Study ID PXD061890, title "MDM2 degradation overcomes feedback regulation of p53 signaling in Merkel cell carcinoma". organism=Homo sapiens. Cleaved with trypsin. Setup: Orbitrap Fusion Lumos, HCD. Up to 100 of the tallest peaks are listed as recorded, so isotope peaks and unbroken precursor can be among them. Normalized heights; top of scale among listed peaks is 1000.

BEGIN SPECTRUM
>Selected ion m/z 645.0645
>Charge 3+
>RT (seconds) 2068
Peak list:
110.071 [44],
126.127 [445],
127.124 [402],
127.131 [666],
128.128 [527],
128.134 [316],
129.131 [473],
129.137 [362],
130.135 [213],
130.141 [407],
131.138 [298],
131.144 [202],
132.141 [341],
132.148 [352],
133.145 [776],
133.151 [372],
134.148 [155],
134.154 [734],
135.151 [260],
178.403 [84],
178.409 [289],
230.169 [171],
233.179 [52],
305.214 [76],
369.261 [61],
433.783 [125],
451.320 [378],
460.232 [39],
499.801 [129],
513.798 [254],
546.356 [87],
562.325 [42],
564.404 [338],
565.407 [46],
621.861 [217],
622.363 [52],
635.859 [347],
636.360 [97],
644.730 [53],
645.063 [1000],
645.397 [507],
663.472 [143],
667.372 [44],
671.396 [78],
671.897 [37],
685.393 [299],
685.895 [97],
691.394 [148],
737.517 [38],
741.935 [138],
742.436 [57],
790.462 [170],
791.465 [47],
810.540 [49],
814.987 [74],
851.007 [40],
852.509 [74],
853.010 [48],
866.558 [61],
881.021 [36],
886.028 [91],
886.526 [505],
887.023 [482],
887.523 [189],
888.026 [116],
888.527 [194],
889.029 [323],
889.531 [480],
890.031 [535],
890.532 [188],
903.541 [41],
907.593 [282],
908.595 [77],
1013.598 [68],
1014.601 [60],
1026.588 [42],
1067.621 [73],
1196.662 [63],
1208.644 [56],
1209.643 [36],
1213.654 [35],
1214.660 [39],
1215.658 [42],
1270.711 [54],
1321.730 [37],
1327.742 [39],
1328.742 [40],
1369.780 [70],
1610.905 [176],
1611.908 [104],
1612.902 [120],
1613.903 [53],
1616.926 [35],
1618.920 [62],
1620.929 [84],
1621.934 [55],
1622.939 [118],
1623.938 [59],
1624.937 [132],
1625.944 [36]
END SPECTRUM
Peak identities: 126.127 reporter, 127.124 reporter, 127.131 reporter, 128.128 reporter, 128.134 reporter, 129.131 reporter, 129.137 reporter, 130.135 reporter, 130.141 reporter, 131.138 reporter, 131.144 reporter, 132.141 reporter, 132.148 reporter, 133.145 reporter, 133.151 reporter, 134.148 reporter, 134.154 reporter, 135.151 reporter, 305.214 whole tag, 369.261 b1(2+), 433.783 b2(2+), 451.320 y1, 513.798 b3(2+), 562.325 b4(2+), 564.404 y2, 565.407 y2 13C, 635.859 b5(2+), 636.360 b5(2+) 13C, 645.063 parent(3+), 645.397 parent(3+) 13C, 663.472 y3, 685.393 b6(2+), 685.895 b6(2+) 13C, 737.517 b1, 741.935 b7(2+), 742.436 b7(2+) 13C, 810.540 y4, 866.558 b2, 907.593 y5, 908.595 y5 13C, 1026.588 b3, 1067.621 y6, 1196.662 y7, 1270.711 b5, 1369.780 b6
Best match: [TMTpro]-K[TMTpro]EC[Carbamidomethyl]PFVIK[TMTpro]
Assignment confidence: 99%
Molecular formula: C71[13C]21H152N14[15N]6O21S
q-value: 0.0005
Protein match: E3 ubiquitin-protein ligase HUWE1 (HUWE1, Q7Z6Z7)
Position in protein: 469-476
Order not shown by the fragments: none